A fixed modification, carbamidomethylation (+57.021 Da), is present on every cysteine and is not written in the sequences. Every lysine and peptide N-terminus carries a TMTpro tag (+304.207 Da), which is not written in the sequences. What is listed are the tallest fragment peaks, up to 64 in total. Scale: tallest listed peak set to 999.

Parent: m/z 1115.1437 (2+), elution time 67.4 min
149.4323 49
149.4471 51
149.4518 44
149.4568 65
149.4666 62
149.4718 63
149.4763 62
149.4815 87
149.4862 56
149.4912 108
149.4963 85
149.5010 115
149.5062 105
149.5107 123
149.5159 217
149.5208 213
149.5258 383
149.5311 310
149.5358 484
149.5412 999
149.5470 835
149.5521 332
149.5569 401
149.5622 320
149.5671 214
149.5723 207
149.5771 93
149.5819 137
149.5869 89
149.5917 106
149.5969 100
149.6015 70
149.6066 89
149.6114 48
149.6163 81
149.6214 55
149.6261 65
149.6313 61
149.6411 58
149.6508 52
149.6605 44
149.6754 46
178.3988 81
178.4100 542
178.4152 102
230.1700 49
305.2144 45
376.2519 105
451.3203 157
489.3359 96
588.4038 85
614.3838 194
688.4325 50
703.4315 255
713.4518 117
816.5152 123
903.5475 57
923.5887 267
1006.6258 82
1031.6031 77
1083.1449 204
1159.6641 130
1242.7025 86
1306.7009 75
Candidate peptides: {"ALVDISQQM[+15.9949]PIVYK": "very strong, 99%"}
Modifications: oxidation on M9
Elemental formula: C89[13C]14H171N19[15N]4O28S
Calculated mass: 2228.2736 Da
Precursor mass error: -0.3 ppm
Matched intensity: 21%
Bonds covered: 12 of 13
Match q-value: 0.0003
Source protein: Attractin (ATRN, O75882)
Residues: 1395-1408
Taxon: Homo sapiens
Matched peaks: {"whole tag": 305.2144, "b1": 376.2519, "y1": 451.3203, "b2": 489.3359, "b3": 588.4038, "y2": 614.3838, "b4": 703.4315, "y3": 713.4518, "b5": 816.5152, "b6": 903.5475, "y5": 923.5887, "y6-CH4SO": 1006.6258, "b7": 1031.6031, "prec-CH4SO++": 1083.1449, "b8": 1159.6641, "b9-CH4SO": 1242.7025, "b9": 1306.7009}

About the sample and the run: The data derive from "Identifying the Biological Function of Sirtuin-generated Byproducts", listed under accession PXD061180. Taxonomy: Homo sapiens. Proteolysis was carried out with trypsin. Note that the data were acquired on Orbitrap Fusion Lumos with HCD fragmentation.